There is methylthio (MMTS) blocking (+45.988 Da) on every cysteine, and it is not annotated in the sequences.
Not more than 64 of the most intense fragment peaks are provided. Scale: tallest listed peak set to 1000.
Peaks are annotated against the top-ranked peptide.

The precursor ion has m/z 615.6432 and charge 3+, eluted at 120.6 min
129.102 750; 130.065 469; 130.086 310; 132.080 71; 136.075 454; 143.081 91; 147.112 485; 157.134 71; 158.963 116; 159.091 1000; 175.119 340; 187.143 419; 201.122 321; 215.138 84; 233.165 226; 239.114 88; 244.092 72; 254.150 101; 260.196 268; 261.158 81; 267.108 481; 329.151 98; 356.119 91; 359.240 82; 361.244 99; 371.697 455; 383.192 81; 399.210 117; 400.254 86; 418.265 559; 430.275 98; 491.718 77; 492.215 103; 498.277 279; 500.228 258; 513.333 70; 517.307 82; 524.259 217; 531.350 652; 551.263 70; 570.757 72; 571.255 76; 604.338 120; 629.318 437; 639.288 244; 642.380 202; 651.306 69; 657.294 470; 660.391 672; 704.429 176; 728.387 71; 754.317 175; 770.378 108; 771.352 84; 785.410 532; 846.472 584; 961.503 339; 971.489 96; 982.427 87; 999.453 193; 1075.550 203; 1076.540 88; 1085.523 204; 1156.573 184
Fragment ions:
- y1-18, 129.102
- y1-17, 130.086
- y1, 147.112
- Imm-W, 159.091
- int. TI-28, 187.143
- y4-17(2+), 201.122
- int. TI, 215.138
- a2, 239.114
- y2, 260.196
- b2, 267.108
- b5(2+), 329.151
- y3, 361.244
- y4-18, 400.254
- y4, 418.265
- b8-17(2+), 491.718
- b8(2+), 500.228
- y5-18, 513.333
- b4-18, 524.259
- y5, 531.350
- b5-18, 639.288
- y6-18, 642.380
- b5, 657.294
- y6, 660.391
- b6, 770.378
- y7, 846.472
- y8, 961.503
- b8-17, 982.427
- b8, 999.453
- y9, 1075.550
Potential peptides:
* HEKFDINDWEIGTIK (0.99)
Precursor error: -1.5 ppm; Backbone bonds with an ion: 11 of 14; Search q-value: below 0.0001; Source protein: Protein translocation protein SEC63 (SEC63, P14906)

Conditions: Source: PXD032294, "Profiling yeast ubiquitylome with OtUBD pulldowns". The origin of the sample is Saccharomyces cerevisiae. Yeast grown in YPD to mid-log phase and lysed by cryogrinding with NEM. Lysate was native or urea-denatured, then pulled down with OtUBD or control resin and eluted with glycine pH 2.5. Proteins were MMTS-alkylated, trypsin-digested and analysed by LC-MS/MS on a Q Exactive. The sample: material: whole cell lysate, affinity pulldown eluate; medium: YPD; time: mid-exponential phase. Peptides were generated by digestion with trypsin. Spectrometer: Q Exactive.